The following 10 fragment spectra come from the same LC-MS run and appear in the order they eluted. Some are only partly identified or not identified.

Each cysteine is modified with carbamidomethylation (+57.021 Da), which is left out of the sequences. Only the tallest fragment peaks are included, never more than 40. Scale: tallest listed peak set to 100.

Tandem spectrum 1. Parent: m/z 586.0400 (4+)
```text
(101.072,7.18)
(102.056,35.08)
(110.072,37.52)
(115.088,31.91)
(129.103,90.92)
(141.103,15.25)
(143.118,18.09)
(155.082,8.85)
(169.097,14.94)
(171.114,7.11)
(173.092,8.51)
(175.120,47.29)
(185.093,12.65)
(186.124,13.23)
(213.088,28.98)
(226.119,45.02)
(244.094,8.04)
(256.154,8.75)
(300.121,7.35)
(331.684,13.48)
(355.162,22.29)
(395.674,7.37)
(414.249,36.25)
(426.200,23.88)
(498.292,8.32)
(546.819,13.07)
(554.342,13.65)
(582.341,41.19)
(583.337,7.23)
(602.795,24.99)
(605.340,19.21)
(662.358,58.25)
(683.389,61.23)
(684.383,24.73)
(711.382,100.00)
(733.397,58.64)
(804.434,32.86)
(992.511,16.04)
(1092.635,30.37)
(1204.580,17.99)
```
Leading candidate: SRVAPAEPQ(+0.98)EAPDSTAAGGSASKR [likely]; SRVAPAEPQEAPDSTAAGGSASKR with an M+1 precursor [unlikely]
The 1 Da shift has two readings: isotope or deamidation.
Peak annotations for the first candidate:
102.06 immonium E
141.10 internal AP-CO
143.12 internal VA-CO
155.08 internal TA-H2O
169.10 internal AP
171.11 internal VA
173.09 internal TA
175.12 y1+
185.09 internal PD-CO
213.09 internal PD
256.15 b5++
300.12 internal PDS
331.68 y7++
414.25 b4+
554.34 a6+
582.34 b6+
602.80 y13++
605.34 y6+
662.36 y7+
683.39 a7+
711.38 b7+
733.40 y8+
804.43 y9+
992.51 y11+

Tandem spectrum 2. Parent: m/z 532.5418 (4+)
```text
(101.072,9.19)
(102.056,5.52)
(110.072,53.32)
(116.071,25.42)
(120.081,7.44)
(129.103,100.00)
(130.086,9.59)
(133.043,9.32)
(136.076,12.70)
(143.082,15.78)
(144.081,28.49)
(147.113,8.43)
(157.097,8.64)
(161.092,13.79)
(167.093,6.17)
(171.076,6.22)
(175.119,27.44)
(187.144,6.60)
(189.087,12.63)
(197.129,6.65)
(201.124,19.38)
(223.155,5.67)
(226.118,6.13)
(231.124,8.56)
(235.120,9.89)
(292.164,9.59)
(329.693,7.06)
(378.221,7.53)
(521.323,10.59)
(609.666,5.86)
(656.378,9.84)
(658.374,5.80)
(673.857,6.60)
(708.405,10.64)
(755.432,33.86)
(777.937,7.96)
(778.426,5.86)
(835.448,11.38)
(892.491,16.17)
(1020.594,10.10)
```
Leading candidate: STIGVDGSVYKKHPHFAKR [confident]
Monoisotopic mass: 2126.1385 Da
Peak annotations:
110.07 immonium H
120.08 immonium F
129.10 internal GV-CO
136.08 immonium Y
157.10 internal GV
161.09 a2+
171.08 b2-H2O+
175.12 y1+
189.09 b2+
235.12 internal HP
292.16 internal YK
329.69 y5++
378.22 y6++
521.32 y4+
656.38 y10++
658.37 y5+
755.43 y6+
777.94 y13++
835.45 y14++
892.49 y7+
1020.59 y8+

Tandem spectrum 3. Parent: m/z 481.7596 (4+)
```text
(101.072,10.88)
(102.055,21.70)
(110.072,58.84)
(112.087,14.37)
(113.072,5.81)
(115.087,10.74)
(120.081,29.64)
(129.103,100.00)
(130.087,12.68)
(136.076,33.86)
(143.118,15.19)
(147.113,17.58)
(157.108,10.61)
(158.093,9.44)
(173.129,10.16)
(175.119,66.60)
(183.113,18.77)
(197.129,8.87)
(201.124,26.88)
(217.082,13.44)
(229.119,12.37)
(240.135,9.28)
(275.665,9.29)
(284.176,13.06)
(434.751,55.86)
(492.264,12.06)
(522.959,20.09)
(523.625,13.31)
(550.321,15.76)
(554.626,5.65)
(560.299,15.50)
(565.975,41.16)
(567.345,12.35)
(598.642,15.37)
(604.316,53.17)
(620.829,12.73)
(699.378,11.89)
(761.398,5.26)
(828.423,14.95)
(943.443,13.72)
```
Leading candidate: LDEGLRKEDMAVHVRR [confident]
Monoisotopic mass: 1923.0109 Da
Peak annotations:
102.06 immonium E
110.07 immonium H
112.09 immonium R-NH3
157.11 y1-H2O+
158.09 y1-NH3+
175.12 y1+
201.12 a2+
229.12 b2+
275.67 y4-NH3++
284.18 y4++
434.75 y7++
492.26 y8++
522.96 y13+++
550.32 y4-NH3+
565.98 y14+++
567.35 y4+
604.32 y15+++
620.83 y10++

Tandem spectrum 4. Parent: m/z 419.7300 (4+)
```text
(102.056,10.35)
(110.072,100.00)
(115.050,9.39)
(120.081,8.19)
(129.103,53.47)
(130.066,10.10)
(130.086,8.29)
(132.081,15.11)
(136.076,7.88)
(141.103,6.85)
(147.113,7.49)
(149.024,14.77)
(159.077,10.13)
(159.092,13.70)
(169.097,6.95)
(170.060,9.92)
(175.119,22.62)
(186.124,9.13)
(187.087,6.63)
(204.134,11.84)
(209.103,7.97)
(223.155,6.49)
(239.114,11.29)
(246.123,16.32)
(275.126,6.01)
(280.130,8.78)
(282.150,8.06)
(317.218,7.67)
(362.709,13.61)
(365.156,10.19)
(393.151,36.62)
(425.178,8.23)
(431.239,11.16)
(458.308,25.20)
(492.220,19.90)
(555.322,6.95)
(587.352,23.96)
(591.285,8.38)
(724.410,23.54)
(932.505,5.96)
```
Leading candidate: SWKDKVAHHEGLIR [probable]
Monoisotopic mass: 1674.8954 Da
Peak annotations:
102.06 immonium E
110.07 immonium H
159.09 immonium W
175.12 y1+
209.10 internal AH
246.12 a2+
275.13 internal HH
362.71 y6++
431.24 y7++
458.31 y4+
587.35 y5+
724.41 y6+
932.51 y8+

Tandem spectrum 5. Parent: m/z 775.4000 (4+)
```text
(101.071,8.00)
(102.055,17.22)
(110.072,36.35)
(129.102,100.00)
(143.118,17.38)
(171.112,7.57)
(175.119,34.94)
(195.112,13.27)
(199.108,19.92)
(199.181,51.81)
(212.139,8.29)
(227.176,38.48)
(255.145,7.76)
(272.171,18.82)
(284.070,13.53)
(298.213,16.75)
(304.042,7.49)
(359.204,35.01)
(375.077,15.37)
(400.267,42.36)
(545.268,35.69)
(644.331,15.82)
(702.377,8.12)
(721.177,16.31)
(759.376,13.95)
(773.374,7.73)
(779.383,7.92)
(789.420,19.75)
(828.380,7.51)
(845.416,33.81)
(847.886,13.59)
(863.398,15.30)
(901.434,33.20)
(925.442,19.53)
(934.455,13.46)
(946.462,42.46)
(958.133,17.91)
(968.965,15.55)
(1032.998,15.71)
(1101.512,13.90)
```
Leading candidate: LLAVIEEQHKEIHQQRQEDEEDKPR with an M+1 precursor [probable]
Monoisotopic mass: 3096.5588 Da
Peak annotations:
101.07 immonium Q
102.06 immonium E
110.07 immonium H
175.12 y1+
199.18 a2+
227.18 b2+
255.15 y2-NH3+
272.17 y2+
298.21 b3+
400.27 y3+
644.33 y5+
773.37 y6+
847.89 y13++
863.40 y20+++
968.97 y15++
1033.00 y16++

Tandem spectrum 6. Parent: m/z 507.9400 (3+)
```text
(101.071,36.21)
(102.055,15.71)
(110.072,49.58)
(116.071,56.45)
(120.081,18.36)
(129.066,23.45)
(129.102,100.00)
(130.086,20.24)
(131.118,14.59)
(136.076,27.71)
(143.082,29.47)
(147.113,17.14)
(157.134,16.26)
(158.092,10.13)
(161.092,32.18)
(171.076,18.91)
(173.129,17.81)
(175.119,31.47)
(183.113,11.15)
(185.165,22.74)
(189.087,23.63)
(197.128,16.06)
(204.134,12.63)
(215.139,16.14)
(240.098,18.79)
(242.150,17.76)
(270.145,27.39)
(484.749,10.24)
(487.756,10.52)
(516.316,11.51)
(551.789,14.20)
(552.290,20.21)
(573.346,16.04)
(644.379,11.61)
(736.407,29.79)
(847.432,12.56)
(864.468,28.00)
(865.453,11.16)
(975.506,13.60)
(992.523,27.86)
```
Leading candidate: STVLQ(+0.98)QQYNRVGK [likely]; STVLQQQYNRVGK with an M+1 precursor [unlikely]
The 1 Da shift has two readings: isotope or deamidation.
Peak annotations for the first candidate:
101.07 immonium Q
129.10 y1-H2O+
130.09 y1-NH3+
136.08 immonium Y
147.11 y1+
161.09 a2+
171.08 b2-H2O+
189.09 b2+
204.13 y2+
270.15 b3-H2O+
573.35 y5+
736.41 y6+
864.47 y7+
975.51 y8-NH3+
992.52 y8+

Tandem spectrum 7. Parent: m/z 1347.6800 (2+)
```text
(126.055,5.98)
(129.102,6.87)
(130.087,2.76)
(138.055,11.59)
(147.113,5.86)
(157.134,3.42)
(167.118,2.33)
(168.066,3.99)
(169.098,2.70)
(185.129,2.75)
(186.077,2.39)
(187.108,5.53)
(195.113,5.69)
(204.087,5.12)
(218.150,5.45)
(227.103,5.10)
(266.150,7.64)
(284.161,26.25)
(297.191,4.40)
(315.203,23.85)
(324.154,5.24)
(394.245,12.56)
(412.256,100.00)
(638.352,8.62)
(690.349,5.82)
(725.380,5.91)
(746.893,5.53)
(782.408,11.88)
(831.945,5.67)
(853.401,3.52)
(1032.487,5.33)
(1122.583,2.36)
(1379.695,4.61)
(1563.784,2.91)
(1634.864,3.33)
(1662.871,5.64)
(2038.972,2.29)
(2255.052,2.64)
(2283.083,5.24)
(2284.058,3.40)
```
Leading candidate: ALEATTEHIRQELAVFCSPEPPAK [confident]
Monoisotopic mass: 2693.3483 Da
Peak annotations:
129.10 y1-H2O+
130.09 y1-NH3+
147.11 y1+
157.13 a2+
167.12 b2-H2O+
169.10 internal PA
185.13 b2+
195.11 internal PP
218.15 y2+
227.10 internal PE
266.15 internal PPA
297.19 y3-H2O+
315.20 y3+
324.15 internal PEP
394.25 y4-H2O+
412.26 y4+
638.35 y6+
690.35 b12++
725.38 y7+
746.89 b13++
782.41 b14++
831.95 b15++
853.40 b8+
1032.49 y9+
1122.58 b10+
1379.70 b12+
1662.87 b15+
2038.97 b18-H2O+
2283.08 b20+

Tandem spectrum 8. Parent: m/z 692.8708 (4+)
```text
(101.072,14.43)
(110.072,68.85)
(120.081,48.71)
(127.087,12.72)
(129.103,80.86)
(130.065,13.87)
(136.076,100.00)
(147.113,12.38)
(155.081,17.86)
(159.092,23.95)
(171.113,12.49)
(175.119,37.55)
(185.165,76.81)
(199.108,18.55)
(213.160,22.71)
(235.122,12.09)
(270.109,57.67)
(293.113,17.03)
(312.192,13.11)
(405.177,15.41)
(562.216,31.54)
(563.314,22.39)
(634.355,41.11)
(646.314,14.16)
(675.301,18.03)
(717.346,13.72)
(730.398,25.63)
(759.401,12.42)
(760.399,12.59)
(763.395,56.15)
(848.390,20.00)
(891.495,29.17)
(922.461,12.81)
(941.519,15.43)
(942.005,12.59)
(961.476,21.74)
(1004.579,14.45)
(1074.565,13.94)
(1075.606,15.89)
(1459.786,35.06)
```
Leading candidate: VLPGDYEILATHPTWALKEASTTVR [probable]
Monoisotopic mass: 2767.4545 Da
Peak annotations:
110.07 immonium H
127.09 internal PG-CO
136.08 immonium Y
155.08 internal PG
159.09 immonium W
171.11 internal PT-CO
175.12 y1+
185.17 a2+
199.11 internal PT
213.16 b2+
235.12 internal HP
270.11 internal PGD
293.11 internal YE
562.22 internal PGDYE
563.31 y5+
634.36 y6+
675.30 internal PGDYEI
730.40 y13++
763.40 y7+
891.50 y8+
941.52 y17++
1004.58 y9+
1075.61 y10+
1459.79 y13+

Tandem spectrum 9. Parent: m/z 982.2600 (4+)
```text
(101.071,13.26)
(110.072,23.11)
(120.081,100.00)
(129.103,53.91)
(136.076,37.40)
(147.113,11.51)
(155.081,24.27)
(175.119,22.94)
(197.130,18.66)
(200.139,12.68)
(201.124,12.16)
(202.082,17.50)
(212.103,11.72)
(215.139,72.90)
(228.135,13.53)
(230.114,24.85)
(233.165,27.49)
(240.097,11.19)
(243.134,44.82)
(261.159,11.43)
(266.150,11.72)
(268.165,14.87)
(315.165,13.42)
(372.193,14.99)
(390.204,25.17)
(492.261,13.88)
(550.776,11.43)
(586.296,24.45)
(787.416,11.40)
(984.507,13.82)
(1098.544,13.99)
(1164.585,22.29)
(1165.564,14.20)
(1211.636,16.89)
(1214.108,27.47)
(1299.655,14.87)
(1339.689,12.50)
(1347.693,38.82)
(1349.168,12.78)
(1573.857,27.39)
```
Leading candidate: EIFISNITQANPGIVTCLENHPHKLETGQFLTFR with an M+1 precursor [probable]
Monoisotopic mass: 3923.9992 Da
Peak annotations:
101.07 immonium Q
110.07 immonium H
120.08 immonium F
155.08 internal PG
175.12 y1+
200.14 internal NI-CO
201.12 internal IS
202.08 internal SN
212.10 internal NP
215.14 a2+
228.14 internal NI
230.11 internal TQ
233.17 internal IF-CO
243.13 b2+
261.16 internal IF
268.17 internal PGI
315.17 internal ISN
372.19 b3-H2O+
390.20 b3+
787.42 y13++
1098.54 y9+
1164.59 y19++
1211.64 y10+
1214.11 y20++
1347.69 y23++
1349.17 b24-NH3++
1573.86 y13+

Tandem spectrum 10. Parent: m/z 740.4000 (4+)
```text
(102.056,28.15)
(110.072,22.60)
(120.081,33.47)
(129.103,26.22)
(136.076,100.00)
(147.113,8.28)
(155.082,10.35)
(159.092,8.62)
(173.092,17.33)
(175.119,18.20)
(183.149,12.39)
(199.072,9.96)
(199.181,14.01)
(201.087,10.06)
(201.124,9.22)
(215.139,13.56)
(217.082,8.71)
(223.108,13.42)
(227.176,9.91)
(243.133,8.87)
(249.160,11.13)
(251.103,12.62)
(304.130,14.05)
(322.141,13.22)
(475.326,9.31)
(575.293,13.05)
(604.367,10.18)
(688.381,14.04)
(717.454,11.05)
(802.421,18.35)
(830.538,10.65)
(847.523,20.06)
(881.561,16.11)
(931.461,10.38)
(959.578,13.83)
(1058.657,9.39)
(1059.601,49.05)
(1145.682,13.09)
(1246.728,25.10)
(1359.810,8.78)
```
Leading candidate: EAVVHGLNESEASYLITSVELLESKLK [probable]
Monoisotopic mass: 2957.5597 Da
Peak annotations:
102.06 a1+
110.07 immonium H
129.10 y1-H2O+
136.08 immonium Y
147.11 y1+
173.09 a2+
199.07 internal ES-H2O
199.18 internal LI-CO
201.09 b2+
215.14 internal IT
217.08 internal ES
223.11 internal SY-CO
227.18 internal LI
243.13 internal EL
251.10 internal SY
304.13 internal ASY-H2O
322.14 internal ASY
475.33 y4+
575.29 b6-H2O+
604.37 y5+
688.38 b7-H2O+
717.45 y6+
802.42 b8-H2O+
830.54 y7+
931.46 b9-H2O+
959.58 y8+
1058.66 y9+
1145.68 y10+
1246.73 y11+
1359.81 y12+

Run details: Species: Homo sapiens. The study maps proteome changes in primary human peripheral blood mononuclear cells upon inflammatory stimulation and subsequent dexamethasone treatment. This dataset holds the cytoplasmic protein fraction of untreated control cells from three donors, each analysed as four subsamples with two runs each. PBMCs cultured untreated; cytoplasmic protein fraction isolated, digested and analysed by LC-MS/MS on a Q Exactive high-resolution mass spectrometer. Conditions of this sample: material: peripheral blood mononuclear cells; treatment: untreated control; extract: cytoplasmic proteins; method: LC-MS/MS, Q Exactive. The digestion used trypsin. Precursors were fragmented using HCD.